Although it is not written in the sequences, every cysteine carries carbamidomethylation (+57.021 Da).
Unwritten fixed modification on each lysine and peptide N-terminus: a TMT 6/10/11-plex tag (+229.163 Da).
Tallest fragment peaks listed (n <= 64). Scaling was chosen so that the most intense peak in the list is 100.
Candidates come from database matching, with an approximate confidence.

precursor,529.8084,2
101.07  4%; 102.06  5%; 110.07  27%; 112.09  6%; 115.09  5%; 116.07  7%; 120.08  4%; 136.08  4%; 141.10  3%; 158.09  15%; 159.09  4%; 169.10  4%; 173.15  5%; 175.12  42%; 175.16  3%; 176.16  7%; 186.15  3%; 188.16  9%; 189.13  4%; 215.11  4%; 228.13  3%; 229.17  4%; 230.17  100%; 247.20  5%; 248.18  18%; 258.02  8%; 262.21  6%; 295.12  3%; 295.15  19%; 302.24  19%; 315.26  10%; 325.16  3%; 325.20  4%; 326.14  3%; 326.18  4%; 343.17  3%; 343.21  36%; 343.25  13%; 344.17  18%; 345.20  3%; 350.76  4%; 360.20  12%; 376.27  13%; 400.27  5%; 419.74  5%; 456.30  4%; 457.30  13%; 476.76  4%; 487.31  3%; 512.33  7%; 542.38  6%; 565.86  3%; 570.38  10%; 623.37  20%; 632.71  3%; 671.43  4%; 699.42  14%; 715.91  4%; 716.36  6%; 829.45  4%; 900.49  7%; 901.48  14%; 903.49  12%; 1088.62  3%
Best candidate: LNLEQGR (confidence 90%)
Chemical formula: C42[13C]4H80N13[15N]O14; Monoisotopic mass: 1057.6083 Da; Precursor error: -5.7 ppm; Explained intensity: 42%; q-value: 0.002
Labelled peaks:
immonium Q: 101.07
immonium E: 102.06
immonium R-NH3: 112.09
y1-NH3: 158.09
y1: 175.12
y2-NH3: 215.11
whole tag: 230.17
a1: 315.26
y3-NH3: 343.17
b1: 343.25
y3: 360.20
b2: 457.30
a3: 542.38
b3: 570.38
a4: 671.43
b4: 699.42
y6: 716.36

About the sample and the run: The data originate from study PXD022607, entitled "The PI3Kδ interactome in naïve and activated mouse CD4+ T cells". Organism of origin: Mus musculus. Sample conditions: material: CD4+ T cell blasts; extract: streptavidin affinity purification; mixed: p110δ-AviTag vs control pull-down, unstimulated vs TCR-stimulated. Digestion protease: trypsin. The mass spectrometer used was Q Exactive Plus, with HCD as the fragmentation method.